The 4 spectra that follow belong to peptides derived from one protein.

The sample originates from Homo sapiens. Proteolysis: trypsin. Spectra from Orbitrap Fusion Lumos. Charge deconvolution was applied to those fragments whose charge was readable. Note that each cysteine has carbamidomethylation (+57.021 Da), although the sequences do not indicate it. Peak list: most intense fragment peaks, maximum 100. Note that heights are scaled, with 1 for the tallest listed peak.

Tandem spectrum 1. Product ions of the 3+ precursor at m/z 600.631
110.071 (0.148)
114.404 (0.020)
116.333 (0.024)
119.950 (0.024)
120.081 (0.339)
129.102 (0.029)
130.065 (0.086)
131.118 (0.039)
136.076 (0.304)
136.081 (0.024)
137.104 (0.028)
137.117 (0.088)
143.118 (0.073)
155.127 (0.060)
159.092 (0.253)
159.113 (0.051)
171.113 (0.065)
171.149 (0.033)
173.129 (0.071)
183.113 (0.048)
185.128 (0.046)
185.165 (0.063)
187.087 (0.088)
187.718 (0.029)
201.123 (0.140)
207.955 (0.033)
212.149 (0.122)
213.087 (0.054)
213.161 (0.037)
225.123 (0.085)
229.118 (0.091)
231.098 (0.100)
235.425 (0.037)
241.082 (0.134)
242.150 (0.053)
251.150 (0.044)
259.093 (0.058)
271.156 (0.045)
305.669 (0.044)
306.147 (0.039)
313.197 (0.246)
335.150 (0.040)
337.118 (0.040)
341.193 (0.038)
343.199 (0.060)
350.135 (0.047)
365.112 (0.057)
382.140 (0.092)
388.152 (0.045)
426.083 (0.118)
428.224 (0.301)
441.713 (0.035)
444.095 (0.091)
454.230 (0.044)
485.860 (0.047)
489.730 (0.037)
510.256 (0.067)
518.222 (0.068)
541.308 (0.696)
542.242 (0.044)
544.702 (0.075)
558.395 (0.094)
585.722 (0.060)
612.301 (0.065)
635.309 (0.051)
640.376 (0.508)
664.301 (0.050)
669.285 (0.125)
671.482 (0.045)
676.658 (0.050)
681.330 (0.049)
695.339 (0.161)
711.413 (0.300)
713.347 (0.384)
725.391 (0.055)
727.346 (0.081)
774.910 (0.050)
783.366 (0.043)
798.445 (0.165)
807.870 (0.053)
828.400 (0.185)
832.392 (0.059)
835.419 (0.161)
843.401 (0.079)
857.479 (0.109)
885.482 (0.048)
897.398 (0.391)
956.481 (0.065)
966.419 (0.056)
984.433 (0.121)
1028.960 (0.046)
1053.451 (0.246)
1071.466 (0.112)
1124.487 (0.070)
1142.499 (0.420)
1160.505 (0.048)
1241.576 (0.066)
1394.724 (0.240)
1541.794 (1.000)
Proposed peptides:
  EEFDR(+10)LDSSAVLDTGK(+8) (secure)
Peak annotations: y(1) 155.127, y(2) 212.149, y(3) 313.197, y(4) 428.224, y(5) 541.308, y(5) 2+ 271.156, y(6) 640.376, y(7) 711.413, y(8) 798.445, y(9) 885.482, y(13) 1394.724, y(14) 1541.794, b(2) 259.093, b(10) 1160.505, y(1)-H2O 137.117, b(2)-H2O 241.082, b(3)-H2O 388.152, b(5)-H2O 669.285, b(5)-H2O 2+ 335.150, b(7)-H2O 897.398, b(8)-H2O 984.433, b(9)-H2O 1071.466, b(10)-H2O 1142.499, b(11)-H2O 1241.576, a(2) 231.098, internal-AV-CO 143.118, internal-AV 171.113, internal-VL-CO 185.165, internal-LD-CO 201.123, internal-VL 213.161, internal-LD 229.118, internal-DR(+10)LD 510.256, F immonium 120.081

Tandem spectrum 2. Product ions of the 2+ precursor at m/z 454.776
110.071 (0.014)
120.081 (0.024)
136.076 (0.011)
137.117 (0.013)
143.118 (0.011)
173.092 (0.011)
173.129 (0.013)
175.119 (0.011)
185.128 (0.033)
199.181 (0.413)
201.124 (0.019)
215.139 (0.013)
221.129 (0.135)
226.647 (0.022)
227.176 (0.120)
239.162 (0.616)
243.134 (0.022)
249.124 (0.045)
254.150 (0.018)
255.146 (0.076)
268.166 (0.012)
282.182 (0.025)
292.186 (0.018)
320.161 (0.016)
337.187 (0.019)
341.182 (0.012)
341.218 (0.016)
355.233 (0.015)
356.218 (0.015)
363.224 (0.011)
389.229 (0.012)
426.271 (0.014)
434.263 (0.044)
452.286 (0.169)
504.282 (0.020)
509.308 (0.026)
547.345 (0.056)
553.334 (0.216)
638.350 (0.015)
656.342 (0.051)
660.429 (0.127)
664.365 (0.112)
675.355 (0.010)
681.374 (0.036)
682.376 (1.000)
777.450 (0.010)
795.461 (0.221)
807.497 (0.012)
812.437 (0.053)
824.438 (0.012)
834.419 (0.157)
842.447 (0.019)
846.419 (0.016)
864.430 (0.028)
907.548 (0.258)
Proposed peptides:
  IIETPGIR(+10) (secure)
Peak annotations: y(1) 185.128, y(3) 355.233, y(4) 452.286, y(4) 2+ 226.647, y(5) 553.334, y(6) 682.376, y(7) 795.461, b(2) 227.176, b(3) 356.218, y(5)-H2O 2+ 268.166, y(6)-H2O 664.365, y(7)-H2O 777.450, y(7)-H2O 2+ 389.229, a(2) 199.181, internal-IE-CO 215.139, internal-IE 243.134

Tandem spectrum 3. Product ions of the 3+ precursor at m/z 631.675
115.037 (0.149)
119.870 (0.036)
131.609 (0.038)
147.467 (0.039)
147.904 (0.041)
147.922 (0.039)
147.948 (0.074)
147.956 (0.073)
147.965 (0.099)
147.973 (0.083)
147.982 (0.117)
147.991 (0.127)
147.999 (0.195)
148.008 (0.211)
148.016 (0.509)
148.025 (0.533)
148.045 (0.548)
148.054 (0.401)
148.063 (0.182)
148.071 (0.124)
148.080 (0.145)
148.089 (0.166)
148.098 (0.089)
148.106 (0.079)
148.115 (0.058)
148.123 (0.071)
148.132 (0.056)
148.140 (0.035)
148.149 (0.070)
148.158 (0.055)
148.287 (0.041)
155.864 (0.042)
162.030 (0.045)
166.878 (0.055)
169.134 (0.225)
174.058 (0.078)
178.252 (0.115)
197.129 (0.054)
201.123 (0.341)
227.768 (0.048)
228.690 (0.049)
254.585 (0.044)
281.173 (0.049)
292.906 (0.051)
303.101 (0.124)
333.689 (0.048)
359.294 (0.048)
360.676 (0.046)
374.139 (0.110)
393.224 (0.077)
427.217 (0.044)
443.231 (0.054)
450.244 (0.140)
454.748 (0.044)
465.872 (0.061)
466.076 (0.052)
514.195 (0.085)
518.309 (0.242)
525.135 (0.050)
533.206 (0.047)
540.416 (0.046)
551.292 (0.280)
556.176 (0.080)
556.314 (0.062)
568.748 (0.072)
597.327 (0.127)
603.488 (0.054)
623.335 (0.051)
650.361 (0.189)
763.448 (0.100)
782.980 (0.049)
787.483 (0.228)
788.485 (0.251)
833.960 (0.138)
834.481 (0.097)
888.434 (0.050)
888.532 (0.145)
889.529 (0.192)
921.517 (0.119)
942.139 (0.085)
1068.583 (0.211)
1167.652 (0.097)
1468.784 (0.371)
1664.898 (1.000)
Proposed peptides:
  DLPVTEAVFSALVTGHAR(+10) (secure)
Peak annotations: y(3) 393.224, y(4) 450.244, y(5) 551.292, y(6) 650.361, y(7) 763.448, y(8) 834.481, y(9) 921.517, y(10) 1068.583, y(11) 1167.652, y(14) 1468.784, y(16) 1664.898, a(2) 201.123, internal-PVTE 427.217, internal-PVTEAV 597.327

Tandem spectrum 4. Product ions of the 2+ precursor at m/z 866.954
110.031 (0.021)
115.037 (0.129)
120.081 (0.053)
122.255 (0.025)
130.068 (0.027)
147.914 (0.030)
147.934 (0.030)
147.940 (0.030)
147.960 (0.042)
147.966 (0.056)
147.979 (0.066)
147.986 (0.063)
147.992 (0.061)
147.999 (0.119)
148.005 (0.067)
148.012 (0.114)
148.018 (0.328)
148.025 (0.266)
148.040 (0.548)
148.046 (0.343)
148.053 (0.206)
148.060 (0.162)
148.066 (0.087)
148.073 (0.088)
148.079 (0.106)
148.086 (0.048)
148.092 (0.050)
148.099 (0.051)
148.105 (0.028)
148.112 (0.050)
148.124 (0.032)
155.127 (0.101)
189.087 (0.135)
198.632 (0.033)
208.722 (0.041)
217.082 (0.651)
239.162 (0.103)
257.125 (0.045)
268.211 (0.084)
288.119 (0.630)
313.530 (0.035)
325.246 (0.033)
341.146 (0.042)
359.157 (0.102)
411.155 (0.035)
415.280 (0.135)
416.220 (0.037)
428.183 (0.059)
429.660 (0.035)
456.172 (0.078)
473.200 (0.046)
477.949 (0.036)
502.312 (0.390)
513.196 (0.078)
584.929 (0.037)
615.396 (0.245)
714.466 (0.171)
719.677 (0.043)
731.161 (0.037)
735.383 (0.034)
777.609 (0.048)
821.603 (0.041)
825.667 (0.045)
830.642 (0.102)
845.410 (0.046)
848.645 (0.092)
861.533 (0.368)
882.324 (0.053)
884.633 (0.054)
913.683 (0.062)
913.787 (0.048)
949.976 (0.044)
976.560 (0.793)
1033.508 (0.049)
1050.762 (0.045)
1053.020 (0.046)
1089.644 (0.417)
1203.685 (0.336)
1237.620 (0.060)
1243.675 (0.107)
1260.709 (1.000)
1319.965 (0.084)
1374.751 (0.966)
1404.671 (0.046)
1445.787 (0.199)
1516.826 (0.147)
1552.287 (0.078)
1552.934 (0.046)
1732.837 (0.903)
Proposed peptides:
  SEAANGNLDFVLSFLK(+8) (secure)
Peak annotations: y(1) 155.127, y(2) 268.211, y(3) 415.280, y(4) 502.312, y(5) 615.396, y(6) 714.466, y(7) 861.533, y(8) 976.560, y(9) 1089.644, y(10) 1203.685, y(11) 1260.709, y(12) 1374.751, y(13) 1445.787, y(14) 1516.826, b(2) 217.082, b(3) 288.119, b(4) 359.157, b(5) 473.200, y(11)-NH3 1243.675, b(4)-H2O 341.146, b(5)-NH3 456.172, b(6)-NH3 513.196, a(2) 189.087, internal-AAN 257.125, F immonium 120.081

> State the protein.
Leucine-rich PPR motif-containing protein, mitochondrial (LRPPRC, P42704).

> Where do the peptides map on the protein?
DLPVTEAVFSALVTGHAR (227-244), SEAANGNLDFVLSFLK (514-529), EEFDRLDSSAVLDTGK (735-750), IIETPGIR (910-917).

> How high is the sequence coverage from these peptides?
4%, that is 58 of 1394 residues.